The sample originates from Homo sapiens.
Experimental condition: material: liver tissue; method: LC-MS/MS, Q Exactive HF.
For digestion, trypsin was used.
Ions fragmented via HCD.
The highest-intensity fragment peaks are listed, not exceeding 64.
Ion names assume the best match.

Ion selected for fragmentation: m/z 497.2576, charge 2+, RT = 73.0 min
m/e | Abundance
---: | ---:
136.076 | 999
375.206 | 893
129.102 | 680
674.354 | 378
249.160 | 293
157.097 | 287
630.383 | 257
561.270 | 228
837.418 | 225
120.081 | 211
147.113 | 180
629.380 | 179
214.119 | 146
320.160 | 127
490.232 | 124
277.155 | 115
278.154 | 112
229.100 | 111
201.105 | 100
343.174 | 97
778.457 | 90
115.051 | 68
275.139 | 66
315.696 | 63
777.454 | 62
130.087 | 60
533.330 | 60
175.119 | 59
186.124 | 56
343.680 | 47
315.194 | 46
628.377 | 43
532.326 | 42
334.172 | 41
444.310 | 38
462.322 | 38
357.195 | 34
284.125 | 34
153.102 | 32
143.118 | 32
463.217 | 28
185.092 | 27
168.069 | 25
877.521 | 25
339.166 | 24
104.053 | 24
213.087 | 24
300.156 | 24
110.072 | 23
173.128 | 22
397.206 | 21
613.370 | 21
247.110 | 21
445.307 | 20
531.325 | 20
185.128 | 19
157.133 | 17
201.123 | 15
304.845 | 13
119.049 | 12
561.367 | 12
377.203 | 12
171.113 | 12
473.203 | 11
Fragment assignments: 147.113 -> y1+, 278.154 -> y2+, 375.206 -> y3+, 490.232 -> y4+, 561.270 -> y5+, 674.354 -> y6+, 837.418 -> y7+, 157.097 -> b1+, 320.160 -> b2+, 130.087 -> y1-NH3+, 357.195 -> y3-H2O+, 473.203 -> y4-NH3+, 129.102 -> a1+, 157.133 -> internal LA-CO, 185.092 -> internal DP-CO, 185.128 -> internal LA, 201.105 -> internal PM-CO, 213.087 -> internal DP, 229.100 -> internal PM, 249.160 -> internal YL-CO, 277.155 -> internal YL, 284.125 -> internal ADP, 300.156 -> internal LAD, 397.206 -> internal LADP, 463.217 -> internal YLAD, 104.053 -> imm. M, 136.076 -> imm. Y
Proposed sequence: [Carbamyl]-LYLADPMK, very high, 99%
Elemental formula: C45H72N10O13S
Share of listed intensity explained: 72%
Taxon: Homo sapiens
Measured neutral mass: 992.501 Da
Residues the ladder does not order: none